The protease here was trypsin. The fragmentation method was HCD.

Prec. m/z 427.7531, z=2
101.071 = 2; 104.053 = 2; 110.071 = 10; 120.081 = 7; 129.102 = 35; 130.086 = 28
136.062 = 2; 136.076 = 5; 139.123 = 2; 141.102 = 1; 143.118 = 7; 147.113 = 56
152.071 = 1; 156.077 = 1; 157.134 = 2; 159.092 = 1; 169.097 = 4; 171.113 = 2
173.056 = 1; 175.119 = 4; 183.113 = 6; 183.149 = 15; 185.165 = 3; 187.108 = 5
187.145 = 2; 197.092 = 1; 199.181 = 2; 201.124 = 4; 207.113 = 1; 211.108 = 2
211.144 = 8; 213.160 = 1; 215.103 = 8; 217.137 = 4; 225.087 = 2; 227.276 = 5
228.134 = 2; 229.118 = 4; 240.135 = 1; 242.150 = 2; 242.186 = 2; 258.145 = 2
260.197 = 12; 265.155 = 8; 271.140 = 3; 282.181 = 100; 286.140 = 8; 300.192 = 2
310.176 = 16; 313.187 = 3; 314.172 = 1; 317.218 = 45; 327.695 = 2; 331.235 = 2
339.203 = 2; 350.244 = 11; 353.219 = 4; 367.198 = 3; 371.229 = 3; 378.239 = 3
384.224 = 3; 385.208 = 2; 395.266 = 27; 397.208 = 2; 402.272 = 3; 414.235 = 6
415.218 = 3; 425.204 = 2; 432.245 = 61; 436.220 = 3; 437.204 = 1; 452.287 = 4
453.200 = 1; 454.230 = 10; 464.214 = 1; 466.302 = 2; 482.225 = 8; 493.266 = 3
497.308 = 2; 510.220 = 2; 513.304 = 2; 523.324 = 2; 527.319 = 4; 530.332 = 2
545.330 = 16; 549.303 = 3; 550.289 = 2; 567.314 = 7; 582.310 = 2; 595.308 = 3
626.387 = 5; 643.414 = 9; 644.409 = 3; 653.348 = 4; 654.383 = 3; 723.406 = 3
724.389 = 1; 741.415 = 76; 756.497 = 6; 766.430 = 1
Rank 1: LD[Dehydrated]VLDGLK
Assignment confidence: moderate
Measured neutral mass: 853.492 Da
Ions assigned: 147.113 = y1; 260.197 = y2; 317.218 = y3; 432.245 = y4; 545.330 = y5; 741.415 = y7; 211.108 = b2; 310.176 = b3; 595.308 = b6; 129.102 = y1-18; 130.086 = y1-17; 242.186 = y2-18; 300.192 = y3-17; 414.235 = y4-18; 415.218 = y4-17; 527.319 = y5-18; 626.387 = y6-18; 723.406 = y7-18; 724.389 = y7-17; 183.113 = a2; 282.181 = a3; 567.314 = a6; 143.118 = int GL-28; 169.097 = int D[Dehydrated]V-28; 171.113 = int GL; 173.056 = int DG; 185.165 = int VL-28; 197.092 = int D[Dehydrated]V; 201.124 = int LD-28; 213.160 = int VL; 229.118 = int LD; 286.140 = int LDG; 385.208 = int VLDG; 425.204 = int D[Dehydrated]VLD